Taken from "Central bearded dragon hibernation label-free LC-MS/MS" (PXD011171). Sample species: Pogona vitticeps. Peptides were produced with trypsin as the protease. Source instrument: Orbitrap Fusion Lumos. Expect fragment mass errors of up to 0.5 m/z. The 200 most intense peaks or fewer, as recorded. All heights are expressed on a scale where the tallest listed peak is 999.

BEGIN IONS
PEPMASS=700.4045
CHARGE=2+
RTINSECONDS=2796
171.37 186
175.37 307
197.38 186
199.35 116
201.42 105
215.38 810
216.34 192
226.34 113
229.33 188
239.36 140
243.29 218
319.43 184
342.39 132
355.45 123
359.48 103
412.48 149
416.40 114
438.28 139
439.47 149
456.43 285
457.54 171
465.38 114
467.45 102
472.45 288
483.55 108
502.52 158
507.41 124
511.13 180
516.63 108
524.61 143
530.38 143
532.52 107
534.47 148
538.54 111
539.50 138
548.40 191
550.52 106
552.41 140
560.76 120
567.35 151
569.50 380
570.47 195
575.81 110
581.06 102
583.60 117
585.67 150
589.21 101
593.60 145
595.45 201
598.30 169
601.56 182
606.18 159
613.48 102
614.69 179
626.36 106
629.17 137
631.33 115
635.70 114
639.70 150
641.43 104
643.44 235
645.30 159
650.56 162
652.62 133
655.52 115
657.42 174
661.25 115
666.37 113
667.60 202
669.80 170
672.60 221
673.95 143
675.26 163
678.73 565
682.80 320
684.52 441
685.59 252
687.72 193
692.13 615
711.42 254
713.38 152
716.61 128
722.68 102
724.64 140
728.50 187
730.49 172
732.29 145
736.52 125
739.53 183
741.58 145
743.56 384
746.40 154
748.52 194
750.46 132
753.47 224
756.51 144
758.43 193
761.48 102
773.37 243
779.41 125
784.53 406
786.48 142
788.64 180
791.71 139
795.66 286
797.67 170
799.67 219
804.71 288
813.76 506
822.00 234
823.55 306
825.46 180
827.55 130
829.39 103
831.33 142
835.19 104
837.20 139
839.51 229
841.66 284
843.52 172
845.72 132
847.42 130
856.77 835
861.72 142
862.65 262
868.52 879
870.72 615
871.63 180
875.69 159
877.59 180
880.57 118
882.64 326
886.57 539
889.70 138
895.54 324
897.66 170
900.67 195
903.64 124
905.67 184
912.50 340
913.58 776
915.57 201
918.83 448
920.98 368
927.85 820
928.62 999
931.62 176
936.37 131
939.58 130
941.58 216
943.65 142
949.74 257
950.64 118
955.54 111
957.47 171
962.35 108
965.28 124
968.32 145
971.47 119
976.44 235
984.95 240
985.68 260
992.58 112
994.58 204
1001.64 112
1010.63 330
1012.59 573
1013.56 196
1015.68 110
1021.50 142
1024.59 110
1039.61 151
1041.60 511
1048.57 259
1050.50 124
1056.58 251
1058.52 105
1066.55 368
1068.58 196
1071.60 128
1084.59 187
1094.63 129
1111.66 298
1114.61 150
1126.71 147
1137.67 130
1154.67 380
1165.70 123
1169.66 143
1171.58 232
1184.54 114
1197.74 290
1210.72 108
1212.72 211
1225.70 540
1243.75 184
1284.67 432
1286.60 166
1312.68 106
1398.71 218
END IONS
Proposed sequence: GLTTQRAAEILAR
Assignment confidence: 0.99
Mods: none; Chemical formula: C59H106N20O19; Monoisotopic mass: 1398.7943 Da; Precursor error: +0.1 ppm; Matched intensity: 9%; Bond coverage: 6 of 12; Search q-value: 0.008; Protein's organism: Pogona vitticeps; Observed mass: 1398.794 Da; Stretches of unproven order: G1-R6, A8-E9
Labelled peaks: 472.45 [y4], 657.42 [b6], 711.42 [b7-NH3], 728.50 [b7], 743.56 [y7], 928.62 [b9], 1024.59 [b10-NH3], 1041.60 [b10], 1137.67 [b11-NH3], 1154.67 [b11], 1225.70 [b12]